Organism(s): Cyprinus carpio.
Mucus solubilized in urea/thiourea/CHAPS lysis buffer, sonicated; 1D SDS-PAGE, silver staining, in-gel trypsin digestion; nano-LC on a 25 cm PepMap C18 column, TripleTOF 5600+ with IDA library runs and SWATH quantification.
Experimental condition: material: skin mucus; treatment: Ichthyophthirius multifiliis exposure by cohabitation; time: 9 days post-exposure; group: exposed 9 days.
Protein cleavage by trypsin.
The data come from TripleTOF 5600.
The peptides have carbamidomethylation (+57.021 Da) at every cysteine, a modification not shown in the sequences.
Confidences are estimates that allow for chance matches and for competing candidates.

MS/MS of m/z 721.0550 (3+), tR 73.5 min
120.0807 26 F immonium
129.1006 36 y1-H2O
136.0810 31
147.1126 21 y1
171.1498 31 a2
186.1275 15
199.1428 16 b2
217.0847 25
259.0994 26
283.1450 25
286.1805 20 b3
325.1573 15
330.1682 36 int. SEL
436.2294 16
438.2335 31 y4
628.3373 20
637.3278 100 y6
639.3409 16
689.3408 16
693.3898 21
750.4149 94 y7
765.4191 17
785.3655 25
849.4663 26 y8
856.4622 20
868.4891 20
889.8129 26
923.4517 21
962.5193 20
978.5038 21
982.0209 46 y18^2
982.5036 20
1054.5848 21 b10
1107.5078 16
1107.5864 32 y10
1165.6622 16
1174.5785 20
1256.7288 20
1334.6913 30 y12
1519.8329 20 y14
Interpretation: VVSELNGKNLEEVIAQGFSK
Confidence in the match: confident, 99%
Molecular formula: C95H157N25O32
Calculated mass: 2160.1426 Da
Bonds covered: 10 of 19
Precursor neutral mass: 2160.143 Da